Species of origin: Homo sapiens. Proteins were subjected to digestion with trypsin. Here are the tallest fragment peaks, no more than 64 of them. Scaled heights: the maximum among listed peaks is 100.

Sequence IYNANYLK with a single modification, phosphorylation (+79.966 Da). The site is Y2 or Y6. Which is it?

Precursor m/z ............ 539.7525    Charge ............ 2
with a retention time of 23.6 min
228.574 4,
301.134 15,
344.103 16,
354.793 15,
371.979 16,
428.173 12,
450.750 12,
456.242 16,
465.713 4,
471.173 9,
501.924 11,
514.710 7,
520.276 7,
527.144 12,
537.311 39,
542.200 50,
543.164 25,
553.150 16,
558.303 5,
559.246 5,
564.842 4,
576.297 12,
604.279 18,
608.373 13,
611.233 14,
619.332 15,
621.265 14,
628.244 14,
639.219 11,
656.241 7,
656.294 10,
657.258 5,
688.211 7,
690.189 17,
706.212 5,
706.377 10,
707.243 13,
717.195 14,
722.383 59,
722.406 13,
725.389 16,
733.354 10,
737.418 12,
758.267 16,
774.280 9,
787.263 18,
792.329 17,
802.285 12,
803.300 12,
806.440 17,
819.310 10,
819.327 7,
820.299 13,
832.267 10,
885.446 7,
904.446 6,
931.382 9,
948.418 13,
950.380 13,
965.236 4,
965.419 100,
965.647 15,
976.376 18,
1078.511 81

The site is Y2, that is, IY(+79.97)NANYLK. Localization to Y2 is in line with y4 at 537.311, b4 at 542.200 and y6 at 722.383; localization to Y6 is not.

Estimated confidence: 99%
Fragment annotation:
  537.311 y4
  722.383 y6 +NA
  965.419 y7 +Y(+79.97)
  471.173 b3 +IY(+79.97)N
  542.200 b4 +A
  656.241 b5 +N
  819.310 b6 +Y
  520.276 y4-NH3
  639.219 b5-NH3
  802.285 b6-NH3
  543.164 int(Y(+79.97)NAN)